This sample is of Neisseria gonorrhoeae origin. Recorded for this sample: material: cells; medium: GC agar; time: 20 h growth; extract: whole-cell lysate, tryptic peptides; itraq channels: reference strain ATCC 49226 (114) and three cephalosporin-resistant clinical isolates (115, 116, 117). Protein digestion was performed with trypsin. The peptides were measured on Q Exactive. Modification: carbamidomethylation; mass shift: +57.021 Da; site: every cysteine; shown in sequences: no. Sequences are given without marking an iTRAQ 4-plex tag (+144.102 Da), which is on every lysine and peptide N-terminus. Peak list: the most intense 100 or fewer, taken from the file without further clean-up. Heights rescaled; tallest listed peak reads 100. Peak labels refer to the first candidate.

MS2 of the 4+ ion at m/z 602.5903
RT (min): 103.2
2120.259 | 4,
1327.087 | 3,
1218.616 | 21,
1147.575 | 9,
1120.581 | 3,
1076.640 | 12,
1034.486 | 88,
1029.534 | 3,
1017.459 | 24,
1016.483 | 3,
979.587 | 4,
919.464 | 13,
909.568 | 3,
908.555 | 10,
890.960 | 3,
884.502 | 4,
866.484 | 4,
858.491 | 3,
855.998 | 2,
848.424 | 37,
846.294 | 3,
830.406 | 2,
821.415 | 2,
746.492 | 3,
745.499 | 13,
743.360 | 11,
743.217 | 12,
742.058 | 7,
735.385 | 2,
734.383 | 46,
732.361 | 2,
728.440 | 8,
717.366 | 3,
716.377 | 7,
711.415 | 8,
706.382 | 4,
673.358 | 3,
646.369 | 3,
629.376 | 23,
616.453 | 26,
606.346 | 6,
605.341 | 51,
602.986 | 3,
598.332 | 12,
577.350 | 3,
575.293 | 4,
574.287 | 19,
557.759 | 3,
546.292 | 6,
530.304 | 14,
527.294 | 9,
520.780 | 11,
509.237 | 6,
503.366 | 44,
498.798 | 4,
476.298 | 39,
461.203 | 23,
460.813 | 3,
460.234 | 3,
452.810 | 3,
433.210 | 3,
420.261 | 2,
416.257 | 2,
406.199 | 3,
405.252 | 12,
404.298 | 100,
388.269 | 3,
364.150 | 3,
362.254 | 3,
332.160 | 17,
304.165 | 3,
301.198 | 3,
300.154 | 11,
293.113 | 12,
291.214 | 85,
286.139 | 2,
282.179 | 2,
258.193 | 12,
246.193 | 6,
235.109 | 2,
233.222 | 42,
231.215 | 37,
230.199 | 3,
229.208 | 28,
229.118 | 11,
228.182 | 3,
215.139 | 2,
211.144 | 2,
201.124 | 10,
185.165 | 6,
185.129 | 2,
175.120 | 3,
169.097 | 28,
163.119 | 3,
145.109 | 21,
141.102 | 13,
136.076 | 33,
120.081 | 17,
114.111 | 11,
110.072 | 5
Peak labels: 291.214 [y1 +K]; 404.298 [y2 +L]; 503.366 [y3 +V]; 616.453 [y4 +L]; 745.499 [y5 +E]; 908.555 [y6 +Y]; 979.587 [y7 +A]; 1076.640 [y8 +P]; 258.193 [b1 +L]; 476.298 [b3 +FA]; 605.341 [b4 +E]; 734.383 [b5 +E]; 848.424 [b6 +N]; 919.464 [b7 +A]; 1034.486 [b8 +D]; 1147.575 [b9 +L]; 1218.616 [b10 +A]; 716.377 [b5-18]; 1016.483 [b8-18]; 1017.459 [b8-17]; 230.199 [a1]; 577.350 [a4]; 598.332 [parent-17(4+)]; 141.102 [int(PA-28)]; 169.097 [int(PA)]; 185.129 [int(LA)]; 201.124 [int(DL-28)]; 211.144 [int(LP)]; 229.118 [int(DL)]; 235.109 [int(AY)]; 282.179 [int(ALP)]; 293.113 [int(YE)]; 300.154 [int(ADL)]; 332.160 [int(PAY)]; 364.150 [int(AYE)]; 406.199 [int(YEL)]; 461.203 [int(PAYE)]; 574.287 [int(PAYEL)]; 673.358 [int(PAYELV)]; 120.081 [imm. F]; 136.076 [imm. Y]; 145.109 [tag ion]; 114.111 [reporter]; 575.293 [int(PAYEL)+i]; 606.346 [b4+i]; 735.385 [b5+i]
Suggested sequence: LFAEENADLALPAYELVLK (secure)
Modifications: only the fixed ones
Chemical formula: C107[13C]6H179N23[15N]2O32
Calculated monoisotopic mass: 2406.3290 Da
Mass error: +1.3 ppm
Explained intensity: 72%
Cleavages seen: 17 of 18
Protein match: Glycine--tRNA ligase alpha subunit (glyQ, B4RJG2)
Location: 229-247
Order taken from the database: F2-A3